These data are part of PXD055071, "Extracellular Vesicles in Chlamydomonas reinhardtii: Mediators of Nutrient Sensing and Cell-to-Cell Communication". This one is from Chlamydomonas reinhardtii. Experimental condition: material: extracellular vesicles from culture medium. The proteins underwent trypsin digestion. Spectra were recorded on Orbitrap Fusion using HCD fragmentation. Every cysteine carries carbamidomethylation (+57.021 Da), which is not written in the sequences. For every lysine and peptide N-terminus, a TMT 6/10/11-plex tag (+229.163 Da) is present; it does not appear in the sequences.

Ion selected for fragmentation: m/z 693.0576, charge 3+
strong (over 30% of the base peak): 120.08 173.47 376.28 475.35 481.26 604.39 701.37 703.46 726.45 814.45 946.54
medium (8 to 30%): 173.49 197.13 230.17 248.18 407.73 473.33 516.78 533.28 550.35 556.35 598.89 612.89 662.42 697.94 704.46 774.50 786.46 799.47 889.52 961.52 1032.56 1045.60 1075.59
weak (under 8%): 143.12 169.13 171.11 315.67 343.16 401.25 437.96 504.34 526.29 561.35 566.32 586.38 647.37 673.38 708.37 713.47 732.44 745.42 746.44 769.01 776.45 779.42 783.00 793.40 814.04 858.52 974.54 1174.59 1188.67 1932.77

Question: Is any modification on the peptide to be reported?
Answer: The answer is no.

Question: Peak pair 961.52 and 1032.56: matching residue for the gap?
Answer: The gap is 71.04, which matches alanine (A), residue mass 71.04.

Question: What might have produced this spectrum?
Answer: TSDPAIFAVGDAVEVK
Confidence: almost certain

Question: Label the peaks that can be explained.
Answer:
120.08  immonium F
143.12  internal AV-CO
171.11  internal AV
230.17  cleaved tag
376.28  y_1
475.35  y_2
533.28  b_3
586.38  y_3-H2O
604.39  y_3
701.37  b_5
703.46  y_4
774.50  y_5
786.46  a_6
814.45  b_6
889.52  y_6
946.54  y_7
961.52  b_7
1032.56  b_8
1045.60  y_8

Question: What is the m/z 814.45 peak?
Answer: The annotation at m/z 814.45 is b_6, which stands for the first 6 residues (TSDPAI), charge 1+.

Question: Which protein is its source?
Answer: Rhodanese domain-containing protein (CHLRE_06g271200v5, A0A2K3DNE4), residues 306 to 321.

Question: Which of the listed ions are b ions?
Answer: b3, b5, b6, b7 and b8.